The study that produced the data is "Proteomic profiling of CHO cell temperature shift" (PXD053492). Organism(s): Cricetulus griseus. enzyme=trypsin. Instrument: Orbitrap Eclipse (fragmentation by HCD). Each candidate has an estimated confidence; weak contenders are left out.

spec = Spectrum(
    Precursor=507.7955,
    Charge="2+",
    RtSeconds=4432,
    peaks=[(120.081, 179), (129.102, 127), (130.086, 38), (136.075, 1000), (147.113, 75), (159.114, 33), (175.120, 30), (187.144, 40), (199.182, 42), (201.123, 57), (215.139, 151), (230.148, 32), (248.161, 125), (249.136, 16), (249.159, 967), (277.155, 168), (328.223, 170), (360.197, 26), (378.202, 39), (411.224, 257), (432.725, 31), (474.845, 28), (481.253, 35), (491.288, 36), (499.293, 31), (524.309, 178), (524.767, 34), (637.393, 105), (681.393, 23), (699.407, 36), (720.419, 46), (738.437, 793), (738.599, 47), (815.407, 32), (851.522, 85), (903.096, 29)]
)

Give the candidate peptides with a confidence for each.
YITLIYTK 0.99

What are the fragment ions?
129.102: y1-H2O
130.086: y1-NH3
136.075: immonium Y
147.113: y1
187.144: internal IT-CO
215.139: internal IT
230.148: y2-H2O
248.161: y2
249.159: a2
277.155: b2
328.223: internal ITL
360.197: b3-H2O
378.202: b3
411.224: y3
491.288: b4
524.309: y4
637.393: y5
738.437: y6
851.522: y7

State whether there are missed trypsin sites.
None were missed.

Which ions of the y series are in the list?
y1, y2, y3, y4, y5, y6 and y7.